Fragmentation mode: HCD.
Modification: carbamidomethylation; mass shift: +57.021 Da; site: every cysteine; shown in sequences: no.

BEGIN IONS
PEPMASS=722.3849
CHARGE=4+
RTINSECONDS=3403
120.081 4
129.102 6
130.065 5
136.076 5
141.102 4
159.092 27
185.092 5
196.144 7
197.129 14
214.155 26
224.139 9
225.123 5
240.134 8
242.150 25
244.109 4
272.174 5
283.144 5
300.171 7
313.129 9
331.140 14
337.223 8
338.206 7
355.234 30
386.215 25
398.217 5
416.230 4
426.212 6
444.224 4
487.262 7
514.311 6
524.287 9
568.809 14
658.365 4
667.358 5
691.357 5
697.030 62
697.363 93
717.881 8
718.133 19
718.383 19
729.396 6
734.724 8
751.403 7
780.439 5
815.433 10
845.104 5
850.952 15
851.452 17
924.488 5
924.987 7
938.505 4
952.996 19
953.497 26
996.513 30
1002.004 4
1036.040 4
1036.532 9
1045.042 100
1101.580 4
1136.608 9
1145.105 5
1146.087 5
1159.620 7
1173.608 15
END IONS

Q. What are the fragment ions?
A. 386.215: y4 | 514.311: y5 | 729.396: y7 | 1159.620: y11 | 658.365: y12++ | 751.403: y13++ | 815.433: y14++ | 850.952: y15++ | 924.488: y16++ | 952.996: y17++ | 996.513: y18++ | 1045.042: y19++ | 697.030: y19+++ | 1101.580: y20++ | 734.724: y20+++ | 1145.105: y21++ | 1173.608: y22++ | 242.150: b2 | 355.234: b3 | 1036.040: y19-H2O++ | 1036.532: y19-NH3++ | 224.139: b2-H2O | 225.123: b2-NH3 | 337.223: b3-H2O | 338.206: b3-NH3 | 524.287: b4-NH3 | 667.358: b6-H2O | 780.439: b7-H2O | 214.155: a2 | 717.881: parent-H2O++++ | 718.133: parent-NH3++++ | 185.092: int. PS | 197.129: int. PV | 244.109: int. WG | 272.174: int. LW-CO | 300.171: int. LW | 313.129: int. WGS-H2O | 331.140: int. WGS | 444.224: int. LWGS | 120.081: Imm-F | 136.076: Imm-Y | 159.092: Imm-W | 697.363: y19+++ isotope | 718.383: parent-NH3++++ isotope | 851.452: y15++ isotope | 924.987: y16++ isotope | 953.497: y17++ isotope

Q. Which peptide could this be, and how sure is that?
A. QLLWGSLPSGFAQWRPVAYSQKPGGR (prob. 99%)

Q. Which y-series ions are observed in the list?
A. y4, y5, y7, y11, y12, y13, y14, y15, y16, y17, y18, y19, y20, y21 and y22.

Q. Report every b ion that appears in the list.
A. b2 and b3.